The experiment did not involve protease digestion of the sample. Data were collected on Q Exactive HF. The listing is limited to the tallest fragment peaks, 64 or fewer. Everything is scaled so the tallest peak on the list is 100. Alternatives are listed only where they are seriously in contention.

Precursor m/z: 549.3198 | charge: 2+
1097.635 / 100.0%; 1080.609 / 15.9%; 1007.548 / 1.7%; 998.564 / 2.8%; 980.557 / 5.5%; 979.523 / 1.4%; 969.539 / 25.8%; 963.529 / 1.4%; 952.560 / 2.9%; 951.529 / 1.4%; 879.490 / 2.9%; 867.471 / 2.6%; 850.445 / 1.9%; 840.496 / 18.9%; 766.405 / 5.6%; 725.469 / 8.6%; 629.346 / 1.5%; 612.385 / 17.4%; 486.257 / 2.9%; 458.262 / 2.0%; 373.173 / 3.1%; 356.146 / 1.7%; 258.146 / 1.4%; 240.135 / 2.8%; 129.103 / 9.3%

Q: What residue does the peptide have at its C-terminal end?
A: V, valine.

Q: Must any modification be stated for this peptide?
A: No, none.

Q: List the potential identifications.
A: KEDIPRQLV (very strong)

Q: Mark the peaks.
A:
1097.64	prec
969.54	y8
840.50	y7
612.39	y5
725.47	y6
980.56	b8
373.17	b3
952.56	a8
486.26	b4
240.14	b2-H2O
867.47	b7
458.26	a4
850.45	b7-NH3
356.15	b3-NH3
963.53	b8-NH3
951.53	y8-H2O
258.15	b2